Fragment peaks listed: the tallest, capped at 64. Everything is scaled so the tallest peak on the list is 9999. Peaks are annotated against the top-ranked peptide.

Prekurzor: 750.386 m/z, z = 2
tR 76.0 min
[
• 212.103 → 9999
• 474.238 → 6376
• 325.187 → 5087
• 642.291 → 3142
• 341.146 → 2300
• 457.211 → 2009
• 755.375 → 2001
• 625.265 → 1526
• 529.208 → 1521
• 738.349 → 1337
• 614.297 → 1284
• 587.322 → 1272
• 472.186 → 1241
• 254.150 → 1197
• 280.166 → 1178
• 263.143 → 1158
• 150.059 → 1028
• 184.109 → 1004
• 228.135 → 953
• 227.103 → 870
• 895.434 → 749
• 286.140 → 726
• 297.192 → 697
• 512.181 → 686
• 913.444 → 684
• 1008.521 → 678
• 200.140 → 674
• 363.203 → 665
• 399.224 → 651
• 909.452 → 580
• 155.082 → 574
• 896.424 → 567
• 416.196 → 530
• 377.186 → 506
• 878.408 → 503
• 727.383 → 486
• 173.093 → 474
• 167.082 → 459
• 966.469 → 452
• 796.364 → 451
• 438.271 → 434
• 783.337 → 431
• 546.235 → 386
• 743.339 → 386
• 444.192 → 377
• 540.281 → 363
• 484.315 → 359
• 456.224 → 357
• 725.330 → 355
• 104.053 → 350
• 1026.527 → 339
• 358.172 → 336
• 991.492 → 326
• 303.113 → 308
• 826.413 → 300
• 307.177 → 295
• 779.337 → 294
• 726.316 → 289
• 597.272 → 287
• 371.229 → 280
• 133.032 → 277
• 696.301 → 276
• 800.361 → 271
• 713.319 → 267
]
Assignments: 150.059 = y1; 263.143 = y2; 377.186 = y3; 474.238 = y4; 587.322 = y5; 173.093 = b2; 743.339 = b7; 800.361 = b8; 913.444 = b9; 1026.527 = b10; 456.224 = y4-H2O; 457.211 = y4-NH3; 155.082 = b2-H2O; 254.150 = b3-H2O; 725.330 = b7-H2O; 726.316 = b7-NH3; 783.337 = b8-NH3; 895.434 = b9-H2O; 896.424 = b9-NH3; 1008.521 = b10-H2O; 303.113 = internal NMG; 325.187 = internal IPN; 341.146 = internal PEN; 416.196 = internal NMGI; 438.271 = internal IIPN; 472.186 = internal PENM; 529.208 = internal PENMG; 642.291 = internal PENMGI; 104.053 = Imm-M
Peptide matches:
1) ATVPENMGIIPNLM	firm
Intensity explained: 52%
Backbone bonds with an ion: 8 of 13
Protein: Protocadherin-like protein (LOC116305383, A0A6P8IZC5)
Observed mass: 1498.757 Da
Residues whose order the peaks leave open: A1-T2, V3-M7

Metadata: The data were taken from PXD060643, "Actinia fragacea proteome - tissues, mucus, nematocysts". Organism(s): Actinia fragacea. Sample details: extract: SDT buffer protein extract, trypsin digest. The enzyme used for digestion was trypsin. Fragmentation: HCD; instrument: Q Exactive HF.